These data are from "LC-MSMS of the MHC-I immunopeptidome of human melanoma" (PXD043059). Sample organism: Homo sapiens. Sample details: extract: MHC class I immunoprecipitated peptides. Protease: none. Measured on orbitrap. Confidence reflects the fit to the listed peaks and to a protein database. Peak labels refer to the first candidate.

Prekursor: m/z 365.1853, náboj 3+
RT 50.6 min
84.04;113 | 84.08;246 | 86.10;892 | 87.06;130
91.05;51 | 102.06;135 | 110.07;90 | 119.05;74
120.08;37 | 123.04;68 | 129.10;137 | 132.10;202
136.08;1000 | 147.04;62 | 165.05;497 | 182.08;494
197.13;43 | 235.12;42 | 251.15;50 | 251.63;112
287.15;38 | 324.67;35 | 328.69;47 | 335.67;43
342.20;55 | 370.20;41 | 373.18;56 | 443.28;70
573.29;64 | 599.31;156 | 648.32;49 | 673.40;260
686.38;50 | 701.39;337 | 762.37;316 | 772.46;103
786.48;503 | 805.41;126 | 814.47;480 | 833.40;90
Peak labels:
* 84.04 = imm(E-H2O)
* 86.10 = imm(L/I)
* 87.06 = imm(N)
* 102.06 = imm(E)
* 110.07 = imm(H)
* 132.10 = y1
* 136.08 = imm(Y)
* 324.67 = b5++
* 373.18 = b6-NH3++
* 599.31 = internal PHLHN
* 648.32 = b5
* 762.37 = b6
* 805.41 = a7
* 833.40 = b7
Putative peptide: YPHLHNAEL
Estimated confidence: 95%
Mods: none; Theoretical neutral mass: 1092.5352 Da; Precursor error: -1.1 ppm; Explained intensity: 46%; Bond coverage: 4 of 8; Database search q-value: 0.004; Observed mass: 1092.534 Da; Stretches of unproven order: Y1-H5